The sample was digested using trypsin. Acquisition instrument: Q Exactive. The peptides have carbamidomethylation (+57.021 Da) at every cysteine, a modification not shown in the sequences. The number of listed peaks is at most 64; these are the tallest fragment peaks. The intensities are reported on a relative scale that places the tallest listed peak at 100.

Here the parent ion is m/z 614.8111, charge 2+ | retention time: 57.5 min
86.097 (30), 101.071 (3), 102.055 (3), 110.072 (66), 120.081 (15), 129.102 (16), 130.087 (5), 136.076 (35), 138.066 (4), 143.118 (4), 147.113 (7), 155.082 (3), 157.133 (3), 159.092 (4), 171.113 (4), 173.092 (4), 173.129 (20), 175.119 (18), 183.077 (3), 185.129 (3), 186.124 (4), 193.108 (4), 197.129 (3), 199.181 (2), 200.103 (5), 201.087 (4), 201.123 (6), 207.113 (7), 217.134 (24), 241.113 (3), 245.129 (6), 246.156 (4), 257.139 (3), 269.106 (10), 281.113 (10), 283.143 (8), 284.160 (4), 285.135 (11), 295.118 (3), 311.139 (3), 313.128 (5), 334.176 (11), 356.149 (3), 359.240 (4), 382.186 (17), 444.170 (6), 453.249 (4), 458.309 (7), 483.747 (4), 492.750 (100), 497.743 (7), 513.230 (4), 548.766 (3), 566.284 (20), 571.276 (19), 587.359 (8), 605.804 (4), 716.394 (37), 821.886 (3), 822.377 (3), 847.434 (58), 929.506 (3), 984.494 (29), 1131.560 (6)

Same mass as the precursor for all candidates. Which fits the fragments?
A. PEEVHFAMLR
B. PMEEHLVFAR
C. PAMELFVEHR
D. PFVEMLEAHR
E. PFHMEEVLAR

E: PFHMEEVLAR.

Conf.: secure
Identified fragments: 492.75 = y8²⁺, 110.07 = imm H, 847.43 = y7, 716.39 = y6, 86.10 = imm L/I, 984.49 = y8, 217.13 = a2, 566.28 = y9²⁺, 175.12 = y1, 382.19 = b3, 120.08 = imm F, 285.14 = internal FH, 269.11 = internal HM, 458.31 = y4, 245.13 = b2, 1131.56 = y9, 246.16 = y2, 359.24 = y3, 605.80 = parent-H2O²⁺, 513.23 = b4, 483.75 = y8-H2O²⁺, 102.06 = imm E, 157.13 = internal LA-CO, 241.11 = internal HM-CO, 257.14 = internal FH-CO, 185.13 = internal LA